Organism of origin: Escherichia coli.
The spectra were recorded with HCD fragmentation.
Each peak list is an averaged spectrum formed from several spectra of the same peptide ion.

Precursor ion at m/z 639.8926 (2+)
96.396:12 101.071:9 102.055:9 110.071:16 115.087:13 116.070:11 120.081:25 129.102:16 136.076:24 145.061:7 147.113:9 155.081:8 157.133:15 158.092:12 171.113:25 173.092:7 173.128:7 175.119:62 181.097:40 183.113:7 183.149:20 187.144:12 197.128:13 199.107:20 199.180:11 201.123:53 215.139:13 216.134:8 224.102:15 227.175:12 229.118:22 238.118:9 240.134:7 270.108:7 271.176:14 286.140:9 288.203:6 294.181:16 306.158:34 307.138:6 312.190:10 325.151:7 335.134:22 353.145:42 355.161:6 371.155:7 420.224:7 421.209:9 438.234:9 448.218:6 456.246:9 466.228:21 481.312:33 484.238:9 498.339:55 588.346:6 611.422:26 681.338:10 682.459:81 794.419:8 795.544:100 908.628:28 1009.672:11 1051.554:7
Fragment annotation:
y1	175.119
y2	288.203
y4	498.339
y5	611.422
y6	682.459
y7	795.544
y8	908.628
y9	1009.672
b3	270.108
b4	371.155
b5	484.238
y1-NH3	158.092
y2-NH3	271.176
y4-NH3	481.312
b4-H2O	353.145
b5-H2O	466.228
a2	145.061
a5	456.246
int GP	155.081
int PT-CO	171.113
int PT-H2O	181.097
int TL-CO	187.144
int TL-H2O	197.128
int PT	199.107
int LL-CO	199.180
int TL	215.139
int LL	227.175
int PTL-H2O	294.181
int PTL	312.190
Top hit: N(+0.98)GPTLLAIPLLR (confidence 99%)
Mods: deamidation on N1 | Elemental formula: C59H103N15O16 | Theoretical neutral mass: 1277.7707 Da | Share of listed intensity explained: 61% | Organism: Escherichia coli | Stretches of unproven order: N1-P3, P9-L10